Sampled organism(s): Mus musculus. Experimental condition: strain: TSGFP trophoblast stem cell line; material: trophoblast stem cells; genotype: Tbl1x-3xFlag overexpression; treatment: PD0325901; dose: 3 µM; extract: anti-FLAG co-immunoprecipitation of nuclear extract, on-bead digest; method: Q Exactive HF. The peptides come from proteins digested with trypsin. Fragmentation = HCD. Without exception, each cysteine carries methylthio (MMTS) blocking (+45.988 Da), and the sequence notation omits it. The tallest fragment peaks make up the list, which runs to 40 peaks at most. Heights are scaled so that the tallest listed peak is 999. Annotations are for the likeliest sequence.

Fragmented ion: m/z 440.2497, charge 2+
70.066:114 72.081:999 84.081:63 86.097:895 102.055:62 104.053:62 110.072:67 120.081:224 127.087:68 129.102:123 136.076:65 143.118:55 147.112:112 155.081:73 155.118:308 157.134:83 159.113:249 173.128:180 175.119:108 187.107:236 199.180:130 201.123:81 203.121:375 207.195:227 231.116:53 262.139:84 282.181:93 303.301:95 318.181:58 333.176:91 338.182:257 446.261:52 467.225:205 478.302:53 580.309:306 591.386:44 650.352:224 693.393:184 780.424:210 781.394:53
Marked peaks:
| m/z | ion |
|---|---|
| 175.119 | y1 +R |
| 338.182 | y2 +Y |
| 467.225 | y3 +E |
| 580.309 | y4 +L |
| 693.393 | y5 +L |
| 780.424 | y6 +S |
| 187.107 | b2 +VS |
| 282.181 | b3-H2O |
| 159.113 | a2 |
| 173.128 | internal SL-CO |
| 201.123 | internal SL |
| 72.081 | immonium V |
| 86.097 | immonium L/I |
| 102.055 | immonium E |
| 136.076 | immonium Y |
Rank 1: VSLLEYR, probability 99%
PTMs: none | Calculated monoisotopic mass: 878.4862 Da | Share of listed intensity explained: 59% | Measured neutral mass: 878.485 Da | Stretches of unproven order: none
Apparently also in the isolation window: VMGFLADK [z=2] - y1 147.112, b2 231.116, y2 262.139, y3 333.176, y4 446.261, y6 650.352, y7 781.394